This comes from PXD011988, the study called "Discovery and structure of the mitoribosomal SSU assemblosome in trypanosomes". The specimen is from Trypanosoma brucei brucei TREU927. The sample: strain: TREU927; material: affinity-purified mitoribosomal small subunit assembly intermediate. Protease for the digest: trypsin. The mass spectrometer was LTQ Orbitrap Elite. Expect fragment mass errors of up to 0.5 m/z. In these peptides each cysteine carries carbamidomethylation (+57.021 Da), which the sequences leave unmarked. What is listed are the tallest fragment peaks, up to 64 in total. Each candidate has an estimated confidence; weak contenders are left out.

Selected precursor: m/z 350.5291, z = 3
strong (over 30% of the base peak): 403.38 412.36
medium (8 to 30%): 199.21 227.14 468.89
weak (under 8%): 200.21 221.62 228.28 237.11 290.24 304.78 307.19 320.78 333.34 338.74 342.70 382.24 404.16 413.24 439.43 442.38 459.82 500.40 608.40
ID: LLEDHPAVR
Estimated probability: 0.98
Chemical formula: C46H76N14O14
Calculated monoisotopic mass: 1048.5665 Da
Precursor mass error: -1.0 ppm
Explained intensity: 89%
Cleavages seen: 4 of 8
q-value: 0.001
Protein: Pentacotripeptide-repeat region of PRORP domain-containing protein (Tb03.26J7.930, Q580I7)
Protein positions: 470-478
Observed mass: 1048.565 Da
Matched peaks:
ion	m/z
y4	442.38
y4 2+	221.62
y5 2+	290.24
y7 2+	412.36
y8 2+	468.89
b5	608.40
b5 2+	304.78
y6-H2O 2+	338.74
y7-H2O 2+	403.38
a2	199.21
b2 or b4-H2O 2+	227.14